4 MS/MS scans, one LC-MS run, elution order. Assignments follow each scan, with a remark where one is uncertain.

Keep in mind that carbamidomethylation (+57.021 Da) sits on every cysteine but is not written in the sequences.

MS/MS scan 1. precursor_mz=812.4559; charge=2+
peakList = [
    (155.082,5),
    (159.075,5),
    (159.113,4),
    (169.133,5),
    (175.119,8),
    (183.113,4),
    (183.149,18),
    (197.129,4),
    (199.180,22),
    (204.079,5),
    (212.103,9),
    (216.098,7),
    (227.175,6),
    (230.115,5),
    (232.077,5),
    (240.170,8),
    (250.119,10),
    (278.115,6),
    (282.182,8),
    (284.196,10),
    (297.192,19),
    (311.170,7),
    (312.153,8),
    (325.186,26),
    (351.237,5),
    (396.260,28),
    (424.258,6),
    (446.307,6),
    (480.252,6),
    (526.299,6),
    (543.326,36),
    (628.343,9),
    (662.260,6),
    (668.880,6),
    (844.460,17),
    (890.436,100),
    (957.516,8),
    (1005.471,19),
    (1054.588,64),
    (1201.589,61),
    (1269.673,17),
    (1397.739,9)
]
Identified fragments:
| m/z | ion |
|---|---|
| 175.119 | y1 |
| 543.326 | y5 |
| 1054.588 | y10 |
| 1269.673 | y12 |
| 1397.739 | y14 |
| 227.175 | b2 |
| 284.196 | b3 |
| 526.299 | y5-NH3 |
| 199.180 | a2 |
| 212.103 | int(GAT-H2O) |
| 230.115 | int(GAT) |
| 325.186 | int(NPL) |
Interpretation: IIGATNPLTAEPGTIR
Posterior probability: 0.90
Monoisotopic mass: 1622.8992 Da
Error: -1.2 ppm
Residues whose order the peaks leave open: T5-N6, P7-E11, P12-I15

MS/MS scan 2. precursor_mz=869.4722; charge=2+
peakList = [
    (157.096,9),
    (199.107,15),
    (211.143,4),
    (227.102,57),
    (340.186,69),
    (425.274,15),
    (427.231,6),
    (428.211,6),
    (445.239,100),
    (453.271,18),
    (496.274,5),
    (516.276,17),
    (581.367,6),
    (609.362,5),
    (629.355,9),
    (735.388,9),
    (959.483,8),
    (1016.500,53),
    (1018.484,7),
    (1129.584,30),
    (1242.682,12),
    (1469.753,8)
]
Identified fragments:
| m/z | ion |
|---|---|
| 445.239 | y4 |
| 516.276 | y5 |
| 629.355 | y6 |
| 959.483 | y10 |
| 1016.500 | y11 |
| 1129.584 | y12 |
| 1242.682 | y13 |
| 157.096 | b2 |
| 496.274 | b5 |
| 609.362 | b6 |
| 427.231 | y4-H2O |
| 428.211 | y4-NH3 |
| 581.367 | a6 |
| 199.107 | int(PE-CO) |
| 211.143 | int(LP) |
| 227.102 | int(PE) |
| 340.186 | int(LPE) |
| 453.271 | int(LPEL) |
Interpretation: GVLPELIGGSADLAPSNK
Posterior probability: 0.90
Monoisotopic mass: 1736.9309 Da
Error: -0.6 ppm
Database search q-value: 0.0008
Residues whose order the peaks leave open: G1-V2, L3-E5, G9-D12, P15-K18

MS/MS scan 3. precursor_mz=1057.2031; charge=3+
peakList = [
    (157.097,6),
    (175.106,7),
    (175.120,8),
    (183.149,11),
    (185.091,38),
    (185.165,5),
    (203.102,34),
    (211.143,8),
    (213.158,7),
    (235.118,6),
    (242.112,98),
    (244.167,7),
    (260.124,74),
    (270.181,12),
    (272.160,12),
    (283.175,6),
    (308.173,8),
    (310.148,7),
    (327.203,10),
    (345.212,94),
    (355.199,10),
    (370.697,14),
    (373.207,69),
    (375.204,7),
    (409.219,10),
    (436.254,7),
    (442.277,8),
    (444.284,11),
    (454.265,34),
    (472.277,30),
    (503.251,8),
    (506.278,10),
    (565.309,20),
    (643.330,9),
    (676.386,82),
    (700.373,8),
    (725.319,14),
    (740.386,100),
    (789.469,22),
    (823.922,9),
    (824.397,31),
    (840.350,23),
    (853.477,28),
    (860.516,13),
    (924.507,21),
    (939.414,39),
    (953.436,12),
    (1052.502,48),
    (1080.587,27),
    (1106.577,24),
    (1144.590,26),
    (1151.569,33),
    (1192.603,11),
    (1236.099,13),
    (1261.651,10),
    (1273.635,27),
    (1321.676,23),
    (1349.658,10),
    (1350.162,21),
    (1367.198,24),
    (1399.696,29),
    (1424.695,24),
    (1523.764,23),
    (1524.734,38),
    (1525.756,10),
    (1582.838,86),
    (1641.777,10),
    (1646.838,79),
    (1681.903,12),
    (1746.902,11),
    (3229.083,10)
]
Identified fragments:
| m/z | ion |
|---|---|
| 175.120 | y1 |
| 506.278 | y4 |
| 643.330 | y5 |
| 740.386 | y6 |
| 370.697 | y6²⁺ |
| 853.477 | y7 |
| 924.507 | y8 |
| 1349.658 | y25²⁺ |
| 203.102 | b2 |
| 260.124 | b3 |
| 373.207 | b4 |
| 472.277 | b5 |
| 442.277 | y4-CH4SO |
| 676.386 | y6-CH4SO |
| 789.469 | y7-CH4SO |
| 1525.756 | y29-H2O²⁺ |
| 185.091 | b2-H2O |
| 242.112 | b3-H2O |
| 355.199 | b4-H2O |
| 454.265 | b5-H2O |
| 175.106 | a2 |
| 345.212 | a4 |
| 444.284 | a5 |
| 270.181 | int(GIV) |
| 272.160 | int(TGI) |
| 503.251 | int(PIYE) |
| 1350.162 | y25²⁺+i |
Interpretation: TTGIVLDSGDGVSHTVPIYEGFALPHAIM(ox)R
Posterior probability: 0.40
Close rivals: another sequence or form, 0.60

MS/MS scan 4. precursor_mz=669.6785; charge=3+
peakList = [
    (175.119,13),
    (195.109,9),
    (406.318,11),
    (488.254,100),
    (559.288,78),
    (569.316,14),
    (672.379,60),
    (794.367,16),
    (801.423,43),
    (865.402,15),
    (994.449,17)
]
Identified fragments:
| m/z | ion |
|---|---|
| 175.119 | y1 |
| 488.254 | y5 |
| 559.288 | y6 |
| 672.379 | y7 |
| 801.423 | y8 |
| 794.367 | b7 |
| 865.402 | b8 |
| 994.449 | b9 |
Interpretation: AVM(ox)EYLAAEVLELAGNAAR
Posterior probability: 0.90
Monoisotopic mass: 2006.0143 Da
Error: -0.3 ppm
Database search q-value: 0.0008
Residues whose order the peaks leave open: A1-A7, V10-L11, G15-A18

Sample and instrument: Field populations of the nitrogen-fixing cyanobacterium Trichodesmium were sampled over a diel cycle in the subtropical Atlantic to follow day-night oscillations of the proteome. Colonies were collected in biological triplicate at several time points, and the study asks how photosynthesis and nitrogen fixation can occur together during the day. Sample conditions: organism: Trichodesmium; material: colonies of mixed morphology; setting: open ocean surface, subtropical Atlantic; extract: SDS protein extract, tryptic digest. Digestion of the proteins employed trypsin. MS instrument: Q Exactive HF.